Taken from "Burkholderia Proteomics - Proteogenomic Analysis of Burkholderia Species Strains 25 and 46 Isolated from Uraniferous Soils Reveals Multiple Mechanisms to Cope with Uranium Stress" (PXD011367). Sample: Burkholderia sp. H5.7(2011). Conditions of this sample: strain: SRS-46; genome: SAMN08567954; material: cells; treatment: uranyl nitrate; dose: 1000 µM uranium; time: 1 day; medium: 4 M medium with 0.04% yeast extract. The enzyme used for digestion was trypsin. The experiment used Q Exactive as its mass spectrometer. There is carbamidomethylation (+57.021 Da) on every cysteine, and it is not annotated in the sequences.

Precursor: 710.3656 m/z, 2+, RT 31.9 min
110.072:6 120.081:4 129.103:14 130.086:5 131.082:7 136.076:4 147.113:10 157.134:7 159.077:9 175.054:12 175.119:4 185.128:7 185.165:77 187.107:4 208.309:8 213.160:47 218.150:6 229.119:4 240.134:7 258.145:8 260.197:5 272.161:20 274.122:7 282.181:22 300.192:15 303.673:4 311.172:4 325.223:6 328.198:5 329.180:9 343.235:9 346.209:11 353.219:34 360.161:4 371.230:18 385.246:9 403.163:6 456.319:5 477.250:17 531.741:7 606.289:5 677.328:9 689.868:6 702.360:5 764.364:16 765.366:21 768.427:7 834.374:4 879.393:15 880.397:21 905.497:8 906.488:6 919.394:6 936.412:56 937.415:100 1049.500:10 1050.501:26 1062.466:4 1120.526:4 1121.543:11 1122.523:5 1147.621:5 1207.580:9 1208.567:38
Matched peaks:
147.113  y1
218.150  y2
346.209  y3
477.250  y4
606.289  y5
677.328  y6
764.364  y7
879.393  y8
936.412  y9
1049.500  y10
1120.526  y11
213.160  b2
300.192  b3
371.230  b4
129.103  y1-H2O
130.086  y1-NH3
328.198  y3-H2O
329.180  y3-NH3
919.394  y9-NH3
282.181  b3-H2O
353.219  b4-H2O
185.165  a2
343.235  a4
131.082  internal SA-CO
157.134  internal AI-CO
159.077  internal SA
185.128  internal AI
187.107  internal VS
240.134  internal VSA-H2O
258.145  internal VSA
272.161  internal SAI
Likeliest peptide: LVSAIGN(+0.98)SAEMQAK, firm, 99%
Modifications: deamidation on N7; Calculated monoisotopic mass: 1418.7075 Da; Error: +6.4 ppm; Bond coverage: 12 of 13; Order not fixed by the main ion series: L1-V2